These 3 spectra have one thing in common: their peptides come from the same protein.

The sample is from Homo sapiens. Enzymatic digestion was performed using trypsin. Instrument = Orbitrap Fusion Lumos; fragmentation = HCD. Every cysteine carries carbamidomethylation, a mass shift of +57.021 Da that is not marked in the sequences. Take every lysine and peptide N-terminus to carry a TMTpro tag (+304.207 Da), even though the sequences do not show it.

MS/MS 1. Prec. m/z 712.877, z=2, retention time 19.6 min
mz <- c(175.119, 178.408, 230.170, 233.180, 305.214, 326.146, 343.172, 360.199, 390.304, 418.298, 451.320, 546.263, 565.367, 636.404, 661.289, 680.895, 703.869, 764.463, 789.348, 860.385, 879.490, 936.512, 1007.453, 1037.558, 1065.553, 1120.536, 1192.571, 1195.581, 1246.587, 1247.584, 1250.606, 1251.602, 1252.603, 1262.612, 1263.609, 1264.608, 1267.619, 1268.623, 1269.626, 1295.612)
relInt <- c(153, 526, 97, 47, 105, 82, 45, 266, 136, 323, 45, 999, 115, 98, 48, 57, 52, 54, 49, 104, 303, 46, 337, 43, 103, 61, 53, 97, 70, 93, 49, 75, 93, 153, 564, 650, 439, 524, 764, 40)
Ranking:
  IFAQDGEGQR (0.99)
Assigned peaks: 546.263 y5, 1007.453 y9, 418.298 b1, 879.490 b5, 360.199 y3, 175.119 y1, 390.304 a1, 565.367 b2, 305.214 whole tag, 860.385 y8, 1065.553 b7, 636.404 b3, 764.463 b4, 703.869 parent-H2O 2+, 789.348 y7, 661.289 y6, 936.512 b6, 343.172 y3-NH3, 1037.558 a7

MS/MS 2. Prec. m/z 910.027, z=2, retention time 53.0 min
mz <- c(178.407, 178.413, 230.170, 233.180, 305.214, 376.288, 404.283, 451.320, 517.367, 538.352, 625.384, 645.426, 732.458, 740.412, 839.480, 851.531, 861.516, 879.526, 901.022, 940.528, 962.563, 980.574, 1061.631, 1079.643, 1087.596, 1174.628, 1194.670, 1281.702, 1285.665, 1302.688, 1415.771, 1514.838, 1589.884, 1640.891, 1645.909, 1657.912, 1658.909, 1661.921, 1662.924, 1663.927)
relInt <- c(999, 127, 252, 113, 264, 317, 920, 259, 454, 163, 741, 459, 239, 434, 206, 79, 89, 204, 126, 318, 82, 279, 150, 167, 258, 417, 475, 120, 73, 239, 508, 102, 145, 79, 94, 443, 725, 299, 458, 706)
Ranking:
  VLQSFTVDSSK (0.99)
Assigned peaks: 404.283 b1, 625.384 y3, 1415.771 y10, 1194.670 b8, 645.426 b3, 517.367 b2, 740.412 y4, 1174.628 y8, 940.528 y6, 376.288 a1, 980.574 b6, 305.214 whole tag, 451.320 y1, 1087.596 y7, 732.458 b4, 1302.688 y9, 839.480 y5, 879.526 b5, 1079.643 b7, 538.352 y2, 1061.631 b7-H2O, 901.022 parent-H2O 2+, 1281.702 b9, 861.516 b5-H2O, 962.563 b6-H2O, 851.531 a5, 1285.665 y9-NH3

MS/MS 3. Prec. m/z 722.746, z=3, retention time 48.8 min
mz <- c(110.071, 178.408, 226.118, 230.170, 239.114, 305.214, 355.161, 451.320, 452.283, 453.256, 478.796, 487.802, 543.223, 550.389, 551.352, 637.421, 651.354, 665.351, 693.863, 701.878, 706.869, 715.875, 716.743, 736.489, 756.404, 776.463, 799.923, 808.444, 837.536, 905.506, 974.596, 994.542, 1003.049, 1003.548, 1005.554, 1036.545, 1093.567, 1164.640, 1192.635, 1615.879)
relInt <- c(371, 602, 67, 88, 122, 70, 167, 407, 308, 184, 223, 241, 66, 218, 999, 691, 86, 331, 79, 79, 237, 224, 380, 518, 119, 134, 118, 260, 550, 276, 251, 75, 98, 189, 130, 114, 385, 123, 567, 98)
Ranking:
  FVPQEMGVHTVSVK (0.99)
Assigned peaks: 551.352 b2, 637.421 y3, 1192.635 b8, 837.536 y5, 736.489 y4, 451.320 y1, 1093.567 b7, 716.743 parent-H2O 3+, 110.071 immonium H, 665.351 b9 2+, 452.283 b1, 905.506 b5, 808.444 y12 2+, 974.596 y6, 487.802 y6 2+, 706.869 b10-H2O 2+, 715.875 b10 2+, 478.796 y6-H2O 2+, 550.389 y2, 355.161 internal PQE, 776.463 b4, 1164.640 a8, 239.114 internal HT, 756.404 b11-H2O 2+, 799.923 b12-H2O 2+, 1036.545 b6, 1615.879 y12, 305.214 whole tag, 226.118 internal PQ, 543.223 internal PQEMG

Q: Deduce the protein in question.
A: Filamin-B (FLNB, O75369).